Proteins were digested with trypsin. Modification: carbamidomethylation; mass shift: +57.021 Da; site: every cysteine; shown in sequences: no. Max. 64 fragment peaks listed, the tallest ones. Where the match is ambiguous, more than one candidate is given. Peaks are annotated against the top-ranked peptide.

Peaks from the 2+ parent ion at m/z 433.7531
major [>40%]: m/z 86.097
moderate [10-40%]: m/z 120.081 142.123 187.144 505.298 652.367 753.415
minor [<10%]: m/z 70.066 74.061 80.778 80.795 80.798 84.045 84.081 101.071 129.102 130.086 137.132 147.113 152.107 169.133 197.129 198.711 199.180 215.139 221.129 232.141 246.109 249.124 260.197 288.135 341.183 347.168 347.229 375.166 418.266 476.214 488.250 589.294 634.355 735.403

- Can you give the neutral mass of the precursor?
  865.492 Da, obtained as 2 × (m/z − 1.00728).

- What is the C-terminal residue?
  Residue: lysine (K).

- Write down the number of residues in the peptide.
  8 residues long.

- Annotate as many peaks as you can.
  147.11 is y(1) +K, 260.20 is y(2) +L, 347.23 is y(3) +S, 418.27 is y(4) +A, 505.30 is y(5) +S, 652.37 is y(6) +F, 753.42 is y(7) +T, 215.14 is b(2) +IT, 129.10 is y(1)-H2O, 130.09 is y(1)-NH3, 634.36 is y(6)-H2O, 735.40 is y(7)-H2O, 197.13 is b(2)-H2O, 589.29 is b(6)-H2O, 187.14 is a(2), 221.13 is int. TF-CO, 246.11 is int. SAS, 249.12 is int. TF, 74.06 is immonium T, 84.08 is immonium K-NH3, 86.10 is immonium L/I, 120.08 is immonium F

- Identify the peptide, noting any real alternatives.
  ITFSASLK, probability 99%

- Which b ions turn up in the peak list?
  b2.

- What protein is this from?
  Heat shock protein 70 (Hsp70)-4, putative (C4QFX9), residues 101 to 108 (shared; other genes: 1).

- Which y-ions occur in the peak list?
  y1, y2, y3, y4, y5, y6 and y7.

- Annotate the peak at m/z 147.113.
  The ion at m/z 147.113 is y(1), corresponding to the last residue (K), charge 1+.